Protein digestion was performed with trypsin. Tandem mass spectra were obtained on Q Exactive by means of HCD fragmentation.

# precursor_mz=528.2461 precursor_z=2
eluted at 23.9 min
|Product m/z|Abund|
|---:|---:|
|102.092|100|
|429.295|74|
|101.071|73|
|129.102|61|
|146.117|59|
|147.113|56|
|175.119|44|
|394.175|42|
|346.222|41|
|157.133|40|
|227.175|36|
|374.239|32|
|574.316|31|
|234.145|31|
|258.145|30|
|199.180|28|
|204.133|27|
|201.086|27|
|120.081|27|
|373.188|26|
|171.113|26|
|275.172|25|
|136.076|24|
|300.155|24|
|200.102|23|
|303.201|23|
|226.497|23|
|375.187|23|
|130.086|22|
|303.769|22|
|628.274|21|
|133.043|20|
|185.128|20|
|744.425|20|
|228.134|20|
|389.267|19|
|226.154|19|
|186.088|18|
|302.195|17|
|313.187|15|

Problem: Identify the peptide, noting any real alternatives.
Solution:
1) IGQESFC(cam)SK	99%

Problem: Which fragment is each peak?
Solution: 101.071 immonium Q | 120.081 immonium F | 129.102 y_1-18 | 130.086 y_1-17 | 133.043 immonium C(cam) | 147.113 y_1 | 171.113 b_2 | 234.145 y_2 | 394.175 y_3 | 628.274 y_5

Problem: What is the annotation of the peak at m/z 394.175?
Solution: Assignment for m/z 394.175: y_3, i.e. the last 3 residues (CSK), charge 1+.